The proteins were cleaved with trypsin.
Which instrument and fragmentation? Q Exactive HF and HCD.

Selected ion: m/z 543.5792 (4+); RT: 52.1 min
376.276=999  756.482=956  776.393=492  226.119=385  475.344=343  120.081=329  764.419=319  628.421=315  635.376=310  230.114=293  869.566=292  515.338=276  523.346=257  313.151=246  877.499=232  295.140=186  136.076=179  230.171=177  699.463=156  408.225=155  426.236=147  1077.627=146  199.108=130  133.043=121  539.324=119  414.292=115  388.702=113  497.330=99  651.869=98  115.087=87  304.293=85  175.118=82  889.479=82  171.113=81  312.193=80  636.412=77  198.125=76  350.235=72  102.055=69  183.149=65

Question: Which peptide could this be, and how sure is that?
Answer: (+229.16)-AITIAGIPQSIIEC(+57.02)VK(+229.16)
How sure: confident, 99%

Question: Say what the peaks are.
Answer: 376.276 = y1 | 475.344 = y2 | 635.376 = y3 | 764.419 = y4 | 877.499 = y5 | 1077.627 = y7 | 651.869 = y9 2+ | 414.292 = b2 | 515.338 = b3 | 628.421 = b4 | 699.463 = b5 | 756.482 = b6 | 869.566 = b7 | 497.330 = b3-H2O | 539.324 = precursor-NH3 4+ | 171.113 = internal GI | 198.125 = internal PQ-CO | 226.119 = internal PQ | 295.140 = internal PQS-H2O | 313.151 = internal PQS | 426.236 = internal IPQS | 102.055 = Imm-E | 133.043 = Imm-C(cam) | 230.171 = intact tag

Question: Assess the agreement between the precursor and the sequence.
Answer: Calculated m/z 543.5773 implies an error of +3.5 ppm.

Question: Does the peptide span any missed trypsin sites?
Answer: No missed sites.